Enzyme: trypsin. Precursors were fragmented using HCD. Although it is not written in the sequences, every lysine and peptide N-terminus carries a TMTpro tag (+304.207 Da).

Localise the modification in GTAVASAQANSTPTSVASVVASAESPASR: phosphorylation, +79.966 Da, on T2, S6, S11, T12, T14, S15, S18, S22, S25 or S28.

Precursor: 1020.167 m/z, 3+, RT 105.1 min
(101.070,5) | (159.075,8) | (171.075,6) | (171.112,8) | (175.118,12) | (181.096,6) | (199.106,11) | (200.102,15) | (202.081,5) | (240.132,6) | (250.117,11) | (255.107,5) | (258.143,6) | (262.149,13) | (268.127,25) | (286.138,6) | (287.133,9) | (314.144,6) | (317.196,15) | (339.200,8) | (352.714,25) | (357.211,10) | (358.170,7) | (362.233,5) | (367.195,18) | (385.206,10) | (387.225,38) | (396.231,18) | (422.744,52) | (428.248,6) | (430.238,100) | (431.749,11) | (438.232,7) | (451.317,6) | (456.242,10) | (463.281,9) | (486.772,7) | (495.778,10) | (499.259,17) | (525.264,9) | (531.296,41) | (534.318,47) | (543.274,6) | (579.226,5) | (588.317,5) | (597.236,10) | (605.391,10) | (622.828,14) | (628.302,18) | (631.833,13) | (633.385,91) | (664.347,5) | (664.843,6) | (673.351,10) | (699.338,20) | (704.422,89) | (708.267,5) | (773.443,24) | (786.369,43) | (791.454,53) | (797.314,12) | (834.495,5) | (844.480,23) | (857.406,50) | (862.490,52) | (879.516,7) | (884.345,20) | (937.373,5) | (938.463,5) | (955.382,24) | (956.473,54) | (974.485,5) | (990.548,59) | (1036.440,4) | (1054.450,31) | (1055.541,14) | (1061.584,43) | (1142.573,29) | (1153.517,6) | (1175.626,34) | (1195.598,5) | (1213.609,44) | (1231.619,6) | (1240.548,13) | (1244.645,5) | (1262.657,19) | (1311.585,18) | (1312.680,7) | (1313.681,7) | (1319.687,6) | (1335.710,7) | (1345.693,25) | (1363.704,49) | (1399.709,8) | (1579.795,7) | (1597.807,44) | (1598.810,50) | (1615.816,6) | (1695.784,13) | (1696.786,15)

With the modification at S25, the peptide reads GTAVASAQANSTPTSVASVVASAES[Phospho]PASR. The ions y5 at 597.236 and y7 at 797.314 fit S25 and not S22. There is a fit between y2 at 262.149 and y4 at 430.238 and S25, and none between y2 at 262.149 and y4 at 430.238 and S28. Evidence: y8 at 884.345, y9 at 955.382 and y10 at 1054.450. Fits S25. Does not fit S18.

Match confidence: firm, 99%
Matched peaks: imm Q = 101.070, internal AS = 159.075, internal AV = 171.112, y1 = 175.118, internal TP-H2O = 181.096, internal TP = 199.106, internal AQ = 200.102, internal NS = 202.081, internal VAS-H2O = 240.132, internal VAS = 258.143, y2 = 262.149, internal STP-H2O = 268.127, internal STP = 286.138, internal SAQ = 287.133, internal QAN = 314.144, internal VASV = 357.211, internal ASAQ = 358.170, b1 = 362.233, internal PTSV = 385.206, y4 = 430.238, internal PTSVA = 456.242, b2 = 463.281, y5-H3PO4 = 499.259, b3 = 534.318, internal PTSVAS = 543.274, y5-H2O = 579.226, y5 = 597.236, a4 = 605.391, y6-H3PO4 = 628.302, b4 = 633.385, y7-H3PO4 = 699.338, b5 = 704.422, y6-H2O = 708.267, b6-H2O = 773.443, y8-H3PO4 = 786.369, b6 = 791.454, y7 = 797.314, a7 = 834.495, b7-H2O = 844.480, y9-H3PO4 = 857.406, b7 = 862.490, y8 = 884.345, y9-H2O = 937.373, y9 = 955.382, y10-H3PO4 = 956.473, b8 = 990.548, y10-H2O = 1036.440, y10 = 1054.450, y11-H3PO4 = 1055.541, b9 = 1061.584, y12-H3PO4 = 1142.573, y11 = 1153.517, b10 = 1175.626, y13-H3PO4 = 1213.609, y12 = 1240.548, b11-H2O = 1244.645, b11 = 1262.657, y13 = 1311.585, y14-H3PO4 = 1312.680, y14-H3PO4 isotope = 1313.681, a12 = 1335.710, b12-H2O = 1345.693, b12 = 1363.704, y15-H3PO4 = 1399.709, y17-H3PO4 = 1597.807, y17-H3PO4 isotope = 1598.810, y17 = 1695.784, y17 isotope = 1696.786